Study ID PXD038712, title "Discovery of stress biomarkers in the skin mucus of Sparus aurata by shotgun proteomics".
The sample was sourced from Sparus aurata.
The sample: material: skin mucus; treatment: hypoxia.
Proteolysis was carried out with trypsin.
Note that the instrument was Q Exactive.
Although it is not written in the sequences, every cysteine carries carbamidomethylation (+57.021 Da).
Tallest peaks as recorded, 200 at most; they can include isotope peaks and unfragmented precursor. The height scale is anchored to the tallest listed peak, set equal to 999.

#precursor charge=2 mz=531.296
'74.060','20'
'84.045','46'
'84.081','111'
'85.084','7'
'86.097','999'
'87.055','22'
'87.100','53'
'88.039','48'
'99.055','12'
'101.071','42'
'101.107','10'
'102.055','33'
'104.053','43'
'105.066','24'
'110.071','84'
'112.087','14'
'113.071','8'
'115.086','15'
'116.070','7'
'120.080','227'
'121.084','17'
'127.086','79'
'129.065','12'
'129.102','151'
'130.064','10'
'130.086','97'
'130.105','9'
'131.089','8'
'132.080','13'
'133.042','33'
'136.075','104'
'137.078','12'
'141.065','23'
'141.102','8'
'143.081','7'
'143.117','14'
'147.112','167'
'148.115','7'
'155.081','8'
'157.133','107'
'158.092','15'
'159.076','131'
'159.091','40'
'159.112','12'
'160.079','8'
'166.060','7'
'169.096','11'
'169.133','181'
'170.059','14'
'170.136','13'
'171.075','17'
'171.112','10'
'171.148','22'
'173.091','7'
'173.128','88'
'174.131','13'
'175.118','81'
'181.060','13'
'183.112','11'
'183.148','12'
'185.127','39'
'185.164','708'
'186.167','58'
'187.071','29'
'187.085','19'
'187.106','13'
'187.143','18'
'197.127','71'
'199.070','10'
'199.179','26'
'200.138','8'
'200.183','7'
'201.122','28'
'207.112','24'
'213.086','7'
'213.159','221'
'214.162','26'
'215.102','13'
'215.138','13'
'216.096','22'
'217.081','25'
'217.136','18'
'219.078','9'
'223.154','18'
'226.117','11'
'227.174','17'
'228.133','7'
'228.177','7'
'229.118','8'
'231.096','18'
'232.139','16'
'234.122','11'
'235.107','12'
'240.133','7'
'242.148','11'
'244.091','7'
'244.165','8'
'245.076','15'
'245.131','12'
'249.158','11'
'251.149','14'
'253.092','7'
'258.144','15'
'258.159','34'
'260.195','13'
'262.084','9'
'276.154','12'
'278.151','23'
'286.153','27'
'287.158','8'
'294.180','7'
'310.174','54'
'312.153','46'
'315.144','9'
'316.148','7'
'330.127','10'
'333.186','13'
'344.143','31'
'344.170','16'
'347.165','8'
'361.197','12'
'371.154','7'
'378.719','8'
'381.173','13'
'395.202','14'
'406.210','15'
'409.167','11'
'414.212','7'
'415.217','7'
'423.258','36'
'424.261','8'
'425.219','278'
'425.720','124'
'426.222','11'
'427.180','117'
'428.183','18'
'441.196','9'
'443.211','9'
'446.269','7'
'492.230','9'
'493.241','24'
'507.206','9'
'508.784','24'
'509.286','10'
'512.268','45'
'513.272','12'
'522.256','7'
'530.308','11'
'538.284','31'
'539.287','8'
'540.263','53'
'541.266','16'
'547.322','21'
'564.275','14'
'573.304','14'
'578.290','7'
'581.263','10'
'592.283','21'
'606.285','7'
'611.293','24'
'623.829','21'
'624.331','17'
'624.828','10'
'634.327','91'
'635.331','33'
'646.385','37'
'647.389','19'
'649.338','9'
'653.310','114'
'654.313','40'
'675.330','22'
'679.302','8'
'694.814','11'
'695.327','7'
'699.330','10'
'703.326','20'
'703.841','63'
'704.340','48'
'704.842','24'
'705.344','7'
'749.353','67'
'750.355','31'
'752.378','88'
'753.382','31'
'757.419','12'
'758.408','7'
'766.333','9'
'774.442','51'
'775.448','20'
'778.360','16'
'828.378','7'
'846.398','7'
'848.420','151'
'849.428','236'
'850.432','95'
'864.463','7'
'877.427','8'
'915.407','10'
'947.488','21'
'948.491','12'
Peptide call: VIPVDDLYK
Reliability: very strong
Elemental formula: C50H80N10O15 | Monoisotopic mass: 1060.5805 Da | Explained intensity: 58% | Bond coverage: 7 of 8 | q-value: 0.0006 | Neutral mass: 1060.577 Da | Stretches of unproven order: V1-I2
Fragment annotation: y1 147.112; y2 310.174; y3 423.258; y4 538.284; y5 653.310; y6 752.378; y7 849.428; y7++ 425.219; b2 213.159; y1-H2O 129.102; y1-NH3 130.086; a2 185.164; internal PV-CO 169.133; internal VD-CO 187.106; internal PV 197.127; internal DL-CO 201.122; internal VD 215.102; internal DL 229.118; internal PVD 312.153; internal VDD 330.127; internal DDL 344.143; internal PVDD 427.180; internal VDDL 443.211; internal DDLY 507.206; internal PVDDL 540.263; internal PVDDLY 703.326; immonium K-NH3 84.081; immonium L/I 86.097; immonium D 88.039; immonium K 101.107; immonium Y 136.075; immonium K-NH3 M+1 85.084; immonium L/I M+1 87.100; y1-H2O M+1 130.105; y1-NH3 M+1 131.089; immonium Y M+1 137.078; y1 M+1 148.115; internal PV-CO M+1 170.136; a2 M+1 186.167; b2 M+1 214.162; y3 M+1 424.261; y7++ M+1 425.720; y7++ M+2 426.222; internal PVDD M+1 428.183; y4 M+1 539.287; internal PVDDL M+1 541.266; y5 M+1 654.313; y6 M+1 753.382; y7 M+1 850.432